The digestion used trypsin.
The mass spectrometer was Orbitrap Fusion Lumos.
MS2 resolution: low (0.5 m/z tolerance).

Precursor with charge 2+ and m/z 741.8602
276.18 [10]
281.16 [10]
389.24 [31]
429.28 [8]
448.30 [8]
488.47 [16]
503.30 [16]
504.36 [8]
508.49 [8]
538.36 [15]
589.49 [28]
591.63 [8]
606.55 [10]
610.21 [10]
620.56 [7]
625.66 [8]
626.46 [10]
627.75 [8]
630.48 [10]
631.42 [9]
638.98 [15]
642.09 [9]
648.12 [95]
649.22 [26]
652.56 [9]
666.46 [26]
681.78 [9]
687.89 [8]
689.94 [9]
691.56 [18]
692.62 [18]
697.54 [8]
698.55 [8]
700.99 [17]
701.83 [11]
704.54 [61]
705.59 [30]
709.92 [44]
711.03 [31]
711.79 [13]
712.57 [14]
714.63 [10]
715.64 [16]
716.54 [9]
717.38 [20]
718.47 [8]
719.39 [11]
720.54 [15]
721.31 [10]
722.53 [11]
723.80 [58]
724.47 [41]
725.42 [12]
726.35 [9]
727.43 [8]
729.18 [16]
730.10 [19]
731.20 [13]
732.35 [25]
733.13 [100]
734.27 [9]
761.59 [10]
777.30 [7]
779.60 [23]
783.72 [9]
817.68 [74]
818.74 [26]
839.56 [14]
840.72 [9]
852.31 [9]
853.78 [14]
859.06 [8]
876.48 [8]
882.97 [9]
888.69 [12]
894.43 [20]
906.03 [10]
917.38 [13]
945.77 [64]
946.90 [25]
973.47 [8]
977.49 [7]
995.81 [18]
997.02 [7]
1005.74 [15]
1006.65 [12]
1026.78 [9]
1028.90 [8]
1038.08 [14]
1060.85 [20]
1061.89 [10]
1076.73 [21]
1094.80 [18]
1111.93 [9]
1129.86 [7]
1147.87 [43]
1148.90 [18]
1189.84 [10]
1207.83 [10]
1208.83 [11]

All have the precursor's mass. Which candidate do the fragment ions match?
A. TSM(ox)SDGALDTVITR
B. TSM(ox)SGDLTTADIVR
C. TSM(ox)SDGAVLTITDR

A
b and y ions that find a matching peak: 19 for A, 5 for B and 11 for C.

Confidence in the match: 99%
Labelled peaks: 276.18 = y2, 389.24 = y3, 488.47 = y4, 538.36 = b5, 589.49 = y5, 648.12 = y12^2, 666.46 = b7, 704.54 = y6, 705.59 = y6 isotope, 733.13 = prec-H2O^2, 761.59 = b8-H2O, 779.60 = b8, 817.68 = y7, 818.74 = y7 isotope, 876.48 = b9-H2O, 888.69 = y8, 894.43 = b9, 945.77 = y9, 946.90 = y9 isotope, 977.49 = b10-H2O, 1060.85 = y10, 1061.89 = y10 isotope, 1076.73 = b11-H2O, 1094.80 = b11, 1129.86 = y11-H2O, 1147.87 = y11, 1148.90 = y11 isotope, 1189.84 = b12-H2O, 1207.83 = b12